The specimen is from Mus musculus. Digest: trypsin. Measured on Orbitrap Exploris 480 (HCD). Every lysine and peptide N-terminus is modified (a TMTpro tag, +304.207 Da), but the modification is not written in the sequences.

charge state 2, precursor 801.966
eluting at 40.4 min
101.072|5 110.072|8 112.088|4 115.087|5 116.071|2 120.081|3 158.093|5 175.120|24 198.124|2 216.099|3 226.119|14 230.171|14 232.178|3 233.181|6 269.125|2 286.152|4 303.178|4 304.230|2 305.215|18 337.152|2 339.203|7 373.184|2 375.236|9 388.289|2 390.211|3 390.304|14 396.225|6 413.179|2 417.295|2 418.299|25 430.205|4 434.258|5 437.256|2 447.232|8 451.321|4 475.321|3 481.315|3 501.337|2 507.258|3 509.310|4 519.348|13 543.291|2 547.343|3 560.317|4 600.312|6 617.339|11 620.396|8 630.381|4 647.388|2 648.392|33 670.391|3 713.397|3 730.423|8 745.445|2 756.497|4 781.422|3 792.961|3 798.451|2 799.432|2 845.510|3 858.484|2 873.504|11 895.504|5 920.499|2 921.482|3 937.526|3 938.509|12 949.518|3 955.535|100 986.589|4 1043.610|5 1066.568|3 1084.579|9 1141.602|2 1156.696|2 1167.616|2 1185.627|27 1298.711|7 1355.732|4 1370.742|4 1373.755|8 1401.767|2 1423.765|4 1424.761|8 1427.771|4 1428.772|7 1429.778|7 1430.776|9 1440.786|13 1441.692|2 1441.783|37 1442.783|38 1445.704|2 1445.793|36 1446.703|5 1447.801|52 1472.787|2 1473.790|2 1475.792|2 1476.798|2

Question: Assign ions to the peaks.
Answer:
m/z 955.535: y(9)
m/z 648.392: b(3)
m/z 1185.627: y(11)
m/z 418.299: b(1)
m/z 175.120: y(1)
m/z 305.215: cleaved tag
m/z 226.119: PQ internal
m/z 390.304: a(1)
m/z 519.348: b(2)
m/z 938.509: y(9)-17
m/z 873.504: b(5)
m/z 617.339: y(6)
m/z 1084.579: y(10)
m/z 730.423: y(7)
m/z 447.232: y(4)
m/z 620.396: a(3)
m/z 339.203: PQL internal
m/z 600.312: y(6)-17
m/z 396.225: PQLG internal
m/z 1043.610: b(7)
m/z 158.093: y(1)-17
m/z 101.072: immonium Q
m/z 112.088: immonium R-17
m/z 509.310: PQLGL internal
m/z 560.317: y(5)
m/z 286.152: y(2)-17
m/z 986.589: b(6)
m/z 630.381: b(3)-18
m/z 430.205: y(4)-17
m/z 303.178: y(2)
m/z 792.961: parent-18^2+
m/z 390.211: y(3)
m/z 713.397: y(7)-17
m/z 937.526: y(9)-18
m/z 845.510: a(5)
m/z 1066.568: y(10)-18
m/z 216.099: SQ internal
m/z 373.184: y(3)-17
m/z 858.484: y(8)
m/z 543.291: y(5)-17
m/z 501.337: b(2)-18
m/z 1167.616: y(11)-18
m/z 1156.696: b(8)
m/z 198.124: PQ-28 internal
m/z 745.445: b(4)

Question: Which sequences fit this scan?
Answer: LTEPQLGLGSQR 99%